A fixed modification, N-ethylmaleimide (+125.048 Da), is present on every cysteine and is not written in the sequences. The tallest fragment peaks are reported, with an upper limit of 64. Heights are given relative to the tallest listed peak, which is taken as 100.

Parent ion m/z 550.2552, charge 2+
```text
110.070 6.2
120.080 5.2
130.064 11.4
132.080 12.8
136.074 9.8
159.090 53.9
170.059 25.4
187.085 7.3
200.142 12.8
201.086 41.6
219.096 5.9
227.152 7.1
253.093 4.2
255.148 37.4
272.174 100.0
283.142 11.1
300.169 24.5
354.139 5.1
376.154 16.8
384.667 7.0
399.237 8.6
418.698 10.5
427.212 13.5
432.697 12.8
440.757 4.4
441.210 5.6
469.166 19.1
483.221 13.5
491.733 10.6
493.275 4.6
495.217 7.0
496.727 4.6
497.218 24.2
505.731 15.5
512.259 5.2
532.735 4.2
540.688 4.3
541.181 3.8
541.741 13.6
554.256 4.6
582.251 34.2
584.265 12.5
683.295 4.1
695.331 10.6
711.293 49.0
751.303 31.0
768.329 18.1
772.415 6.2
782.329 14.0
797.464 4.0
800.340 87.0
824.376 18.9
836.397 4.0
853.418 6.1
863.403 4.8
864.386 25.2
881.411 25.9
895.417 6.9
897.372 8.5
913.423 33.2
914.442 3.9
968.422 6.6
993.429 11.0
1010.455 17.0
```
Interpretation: WLSEHDLEA - 0.99
Mods: none
Precursor error: -2.1 ppm
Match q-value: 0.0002
Residues the ladder does not order: S3-E4, H5-D6
Annotation:
- 219.096: y2 +EA
- 584.265: y5 +HDL
- 800.340: y7 +SE
- 913.423: y8 +L
- 300.169: b2 +WL
- 768.329: b6
- 384.667: b6^2+
- 881.411: b7 +L
- 441.210: b7^2+
- 1010.455: b8 +E
- 505.731: b8^2+
- 201.086: y2-18
- 782.329: y7-18
- 895.417: y8-18
- 863.403: b7-18
- 496.727: b8-18^2+
- 272.174: a2
- 853.418: a7
- 541.741: precursor-17^2+
- 253.093: int HD
- 354.139: int SEH
- 469.166: int SEHD
- 495.217: int EHDL
- 110.070: imm(H)
- 159.090: imm(W)

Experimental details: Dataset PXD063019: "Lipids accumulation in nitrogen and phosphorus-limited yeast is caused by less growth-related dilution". Organisms in this study: Yarrowia lipolytica and Rhodotorula toruloides. The sample: strain: IFO0880; material: cells; method: label-free data-dependent acquisition, Orbitrap Fusion Lumos. Digestion enzyme: trypsin. Fragmentation: HCD.